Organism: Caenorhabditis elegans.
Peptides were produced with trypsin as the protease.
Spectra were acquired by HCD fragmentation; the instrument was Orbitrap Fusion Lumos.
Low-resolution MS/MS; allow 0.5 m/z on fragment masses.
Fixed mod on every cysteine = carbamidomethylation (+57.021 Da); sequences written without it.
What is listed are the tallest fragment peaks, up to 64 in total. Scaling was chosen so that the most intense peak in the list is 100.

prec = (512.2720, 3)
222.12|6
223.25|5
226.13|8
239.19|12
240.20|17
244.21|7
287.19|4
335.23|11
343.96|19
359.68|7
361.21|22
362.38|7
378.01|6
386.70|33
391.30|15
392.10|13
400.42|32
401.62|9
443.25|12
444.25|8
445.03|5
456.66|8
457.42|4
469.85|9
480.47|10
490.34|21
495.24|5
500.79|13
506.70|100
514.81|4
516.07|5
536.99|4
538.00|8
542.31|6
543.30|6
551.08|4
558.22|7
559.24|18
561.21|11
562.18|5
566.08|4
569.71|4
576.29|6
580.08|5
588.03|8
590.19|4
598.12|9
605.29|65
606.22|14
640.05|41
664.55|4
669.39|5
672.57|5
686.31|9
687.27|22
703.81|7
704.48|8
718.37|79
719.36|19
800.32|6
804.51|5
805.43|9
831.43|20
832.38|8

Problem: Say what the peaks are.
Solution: 361.21 [y2 +WR] | 490.34 [y3 +E] | 605.29 [y4 +D] | 718.37 [y5 +I] | 359.68 [y5^2+] | 831.43 [y6 +I] | 480.47 [y7^2+ +K] | 538.00 [y8^2+ +D] | 640.05 [y10^2+ +GF] | 703.81 [y11^2+ +K] | 469.85 [y11^3+] | 576.29 [b5] | 239.19 [b2-H2O] | 443.25 [b4-H2O] | 559.24 [b5-NH3] | 400.42 [b7-H2O^2+] | 362.38 [y2 13C] | 606.22 [y4 13C] | 719.36 [y5 13C] | 832.38 [y6 13C]

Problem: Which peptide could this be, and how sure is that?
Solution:
1. QKGFDKIIDEWR: very strong

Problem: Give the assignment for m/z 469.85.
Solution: The peak at m/z 469.85 is the ion y11^3+, which here means the last 11 residues (KGFDKIIDEWR), charge 3+.